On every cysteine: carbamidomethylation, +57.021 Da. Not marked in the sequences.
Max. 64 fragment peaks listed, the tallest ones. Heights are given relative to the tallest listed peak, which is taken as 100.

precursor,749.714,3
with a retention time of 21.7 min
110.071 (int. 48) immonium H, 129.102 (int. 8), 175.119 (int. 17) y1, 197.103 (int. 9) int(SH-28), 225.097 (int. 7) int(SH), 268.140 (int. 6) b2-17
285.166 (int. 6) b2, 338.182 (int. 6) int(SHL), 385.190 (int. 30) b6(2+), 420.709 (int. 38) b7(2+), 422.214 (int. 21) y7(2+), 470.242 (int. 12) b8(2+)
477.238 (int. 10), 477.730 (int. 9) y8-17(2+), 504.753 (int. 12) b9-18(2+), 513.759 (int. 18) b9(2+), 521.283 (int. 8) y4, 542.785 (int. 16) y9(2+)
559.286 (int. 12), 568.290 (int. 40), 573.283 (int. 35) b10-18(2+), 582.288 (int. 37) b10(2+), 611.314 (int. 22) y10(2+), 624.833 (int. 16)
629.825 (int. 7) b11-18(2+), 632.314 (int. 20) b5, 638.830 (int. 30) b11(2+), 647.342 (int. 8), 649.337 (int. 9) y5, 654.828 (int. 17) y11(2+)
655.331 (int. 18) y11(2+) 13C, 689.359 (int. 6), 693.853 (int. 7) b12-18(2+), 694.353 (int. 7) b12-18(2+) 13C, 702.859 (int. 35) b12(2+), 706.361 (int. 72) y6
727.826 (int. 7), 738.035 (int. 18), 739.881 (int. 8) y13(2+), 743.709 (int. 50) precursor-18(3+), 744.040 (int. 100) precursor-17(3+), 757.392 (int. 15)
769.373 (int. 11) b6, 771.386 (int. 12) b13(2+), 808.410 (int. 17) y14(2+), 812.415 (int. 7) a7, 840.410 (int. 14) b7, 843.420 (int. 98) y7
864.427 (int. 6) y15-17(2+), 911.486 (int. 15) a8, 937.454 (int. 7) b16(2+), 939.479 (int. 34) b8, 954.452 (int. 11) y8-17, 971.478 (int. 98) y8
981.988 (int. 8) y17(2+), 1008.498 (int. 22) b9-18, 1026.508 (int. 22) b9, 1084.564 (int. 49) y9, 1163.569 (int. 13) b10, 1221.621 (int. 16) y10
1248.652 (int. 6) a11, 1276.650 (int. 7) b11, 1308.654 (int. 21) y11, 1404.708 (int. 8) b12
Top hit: QRAFEHAVSHLQHGQFQAR (probable); else RQAFEHAVSHLQHGQFQAR (unlikely)
PTMs: none
Elemental formula: C98H147N35O27
Calculated monoisotopic mass: 2246.1206 Da
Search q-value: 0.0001
From protein: Perilipin-4 (PLIN4, Q96Q06)
Protein positions: 1204-1222
Species: Homo sapiens

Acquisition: The origin of the sample is Homo sapiens. Experimental condition: material: right atrium biopsy; clinical group: mitral valve regurgitation; fraction: 5. Protease used: trypsin. Fragmentation by HCD; spectra measured on Q Exactive.